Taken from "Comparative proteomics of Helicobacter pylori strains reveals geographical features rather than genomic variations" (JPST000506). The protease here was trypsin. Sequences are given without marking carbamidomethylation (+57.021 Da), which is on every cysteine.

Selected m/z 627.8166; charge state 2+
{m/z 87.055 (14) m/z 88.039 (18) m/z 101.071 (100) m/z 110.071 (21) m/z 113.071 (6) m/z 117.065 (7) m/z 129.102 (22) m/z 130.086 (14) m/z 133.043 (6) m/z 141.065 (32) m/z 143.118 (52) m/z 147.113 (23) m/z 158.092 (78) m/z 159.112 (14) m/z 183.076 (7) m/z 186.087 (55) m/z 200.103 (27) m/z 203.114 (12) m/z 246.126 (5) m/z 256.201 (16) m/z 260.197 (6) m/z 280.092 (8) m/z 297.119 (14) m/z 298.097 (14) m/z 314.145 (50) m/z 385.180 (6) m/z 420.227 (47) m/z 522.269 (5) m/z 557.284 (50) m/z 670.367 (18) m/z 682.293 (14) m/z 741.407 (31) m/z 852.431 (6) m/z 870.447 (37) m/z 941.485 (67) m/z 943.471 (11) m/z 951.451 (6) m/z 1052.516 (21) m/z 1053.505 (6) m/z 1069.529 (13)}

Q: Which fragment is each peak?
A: 147.113: y1 +K | 260.197: y2 +L | 420.227: y3 +C | 557.284: y4 +H | 670.367: y5 +L | 741.407: y6 +A | 870.447: y7 +E | 941.485: y8 +A | 186.087: b2 +NA | 314.145: b3 +Q | 385.180: b4 +A | 129.102: y1-H2O | 130.086: y1-NH3 | 852.431: y7-H2O | 1052.516: y9-NH3 | 297.119: b3-NH3 | 87.055: a1 | 158.092: a2 | 200.103: int AQ | 298.097: int HC | 101.071: Imm-Q | 110.071: Imm-H | 133.043: Imm-C(cam)

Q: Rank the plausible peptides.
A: NAQAEALHCLK
Confidence: 0.99

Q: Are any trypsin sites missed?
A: It has none.

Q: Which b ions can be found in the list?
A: b2, b3 and b4.

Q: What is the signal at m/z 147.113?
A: The peak at m/z 147.113 comes from y1, that is, the last residue (K), charge 1+.